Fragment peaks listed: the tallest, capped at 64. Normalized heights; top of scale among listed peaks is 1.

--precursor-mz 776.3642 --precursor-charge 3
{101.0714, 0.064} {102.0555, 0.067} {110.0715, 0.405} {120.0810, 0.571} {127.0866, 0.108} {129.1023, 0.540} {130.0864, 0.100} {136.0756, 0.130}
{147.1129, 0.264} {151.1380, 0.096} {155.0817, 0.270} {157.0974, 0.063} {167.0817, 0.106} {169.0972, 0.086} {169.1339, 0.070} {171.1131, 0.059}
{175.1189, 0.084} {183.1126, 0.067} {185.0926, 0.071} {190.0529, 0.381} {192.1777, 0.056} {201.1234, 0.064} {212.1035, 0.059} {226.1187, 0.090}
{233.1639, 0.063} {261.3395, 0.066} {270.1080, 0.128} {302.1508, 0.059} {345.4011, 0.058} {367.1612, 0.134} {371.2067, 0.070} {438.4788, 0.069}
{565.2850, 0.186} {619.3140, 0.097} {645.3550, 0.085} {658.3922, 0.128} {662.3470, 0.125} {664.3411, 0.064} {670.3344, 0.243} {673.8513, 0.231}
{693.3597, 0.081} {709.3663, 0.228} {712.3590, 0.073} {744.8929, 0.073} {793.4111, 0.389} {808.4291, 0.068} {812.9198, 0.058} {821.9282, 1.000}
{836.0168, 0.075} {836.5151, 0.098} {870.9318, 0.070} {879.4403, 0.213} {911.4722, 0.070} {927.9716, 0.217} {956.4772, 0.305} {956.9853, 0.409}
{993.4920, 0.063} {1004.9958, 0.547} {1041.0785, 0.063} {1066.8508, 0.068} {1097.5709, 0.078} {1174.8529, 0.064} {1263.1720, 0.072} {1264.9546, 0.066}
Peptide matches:
  (ac)-M(ox)EPGPDGPAASGPAAIREGWFR (high)
Mass error: -4.0 ppm | Share of listed intensity explained: 60% | Protein match: Spermidine synthase (SRM, P19623) | Neutral mass: 2326.071 Da
Explained peaks:
175.1189 → y1
565.2850 → y4
673.8513 → y12++
709.3663 → y13++
744.8929 → y14++
793.4111 → y15++
821.9282 → y16++
879.4403 → y17++
927.9716 → y18++
956.4772 → y19++
1004.9958 → y20++
670.3344 → y20+++
190.0529 → b1
812.9198 → y16-H2O++
870.9318 → y17-NH3++
127.0866 → int. PG-CO
155.0817 → int. PG
169.0972 → int. PA
226.1187 → int. GPA
270.1080 → int. GPD
367.1612 → int. PGPD
102.0555 → immonium E
120.0810 → immonium F
956.9853 → y19++ isotope

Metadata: Sample: Homo sapiens. Conditions of this sample: material: T lymphocyte nuclei; extract: TiO2 phosphopeptide enrichment; silac mix: resting vs IL-2 stimulated 5 min. Peptides were generated by digestion with trypsin. Peptides were fragmented with HCD.